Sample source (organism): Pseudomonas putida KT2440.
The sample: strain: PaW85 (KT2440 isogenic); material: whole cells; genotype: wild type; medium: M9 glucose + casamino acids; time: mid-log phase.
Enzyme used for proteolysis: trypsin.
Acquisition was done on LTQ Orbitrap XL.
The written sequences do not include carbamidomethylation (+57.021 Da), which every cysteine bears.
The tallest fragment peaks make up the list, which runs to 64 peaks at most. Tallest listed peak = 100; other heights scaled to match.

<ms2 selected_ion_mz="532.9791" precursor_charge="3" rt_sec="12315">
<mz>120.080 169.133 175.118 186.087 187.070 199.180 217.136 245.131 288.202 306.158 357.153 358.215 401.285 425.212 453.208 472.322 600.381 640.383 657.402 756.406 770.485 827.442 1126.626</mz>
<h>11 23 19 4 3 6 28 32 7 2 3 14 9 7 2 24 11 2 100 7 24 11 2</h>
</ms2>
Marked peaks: 657.402 = y6; 245.131 = b2; 217.136 = a2; 472.322 = y4; 770.485 = y7; 175.118 = y1; 358.215 = b3; 827.442 = b9; 600.381 = y5; 401.285 = y3; 756.406 = b8; 288.202 = y2; 186.087 = internal-NA; 1126.626 = y12
Hits:
- LMLLGGGNALGQALIR, 0.99
Mods: none
Elemental formula: C70H125N21O19S
Monoisotopic mass: 1595.9181 Da
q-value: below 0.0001
Organism: Pseudomonas putida
Neutral mass: 1595.915 Da